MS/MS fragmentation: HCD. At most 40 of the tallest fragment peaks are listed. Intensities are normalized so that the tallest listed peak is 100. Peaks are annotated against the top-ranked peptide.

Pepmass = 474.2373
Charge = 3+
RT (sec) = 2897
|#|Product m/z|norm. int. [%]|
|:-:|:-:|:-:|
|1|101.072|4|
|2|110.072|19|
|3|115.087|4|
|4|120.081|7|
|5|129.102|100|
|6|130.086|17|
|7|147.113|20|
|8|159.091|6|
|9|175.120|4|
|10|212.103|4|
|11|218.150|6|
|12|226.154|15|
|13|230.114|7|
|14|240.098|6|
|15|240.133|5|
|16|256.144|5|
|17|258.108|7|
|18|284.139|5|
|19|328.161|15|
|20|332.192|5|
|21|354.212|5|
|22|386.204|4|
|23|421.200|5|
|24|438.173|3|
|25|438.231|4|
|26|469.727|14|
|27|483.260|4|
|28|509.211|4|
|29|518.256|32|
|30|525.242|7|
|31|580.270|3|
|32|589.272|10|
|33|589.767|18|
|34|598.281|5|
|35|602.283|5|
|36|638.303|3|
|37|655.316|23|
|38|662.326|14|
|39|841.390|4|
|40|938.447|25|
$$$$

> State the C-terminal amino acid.
It is lysine (K).

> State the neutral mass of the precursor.
The calculation (m/z − 1.00728) × 3 returns 1419.690 Da.

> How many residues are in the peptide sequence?
The peptide has 12 residues.

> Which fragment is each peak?
147.113 (y1); 218.150 (y2); 332.192 (y3); 518.256 (y5); 655.316 (y6); 328.161 (y6++); 841.390 (y7); 421.200 (y7++); 938.447 (y8); 469.727 (y8++); 598.281 (y10++); 662.326 (y11++); 226.154 (b2); 354.212 (b3); 483.260 (b4); 602.283 (b10++); 129.102 (y1-H2O); 130.086 (y1-NH3); 525.242 (y9-H2O++); 589.272 (y10-H2O++); 589.767 (y10-NH3++); 230.114 (int QE-CO); 240.098 (int QE-H2O); 256.144 (int PW-CO); 258.108 (int QE); 284.139 (int PW); 386.204 (int KQE); 438.173 (int HGEN); 101.072 (imm Q); 110.072 (imm H); 159.091 (imm W)

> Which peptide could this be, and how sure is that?
PKQEPWHGENAK - very high, 99%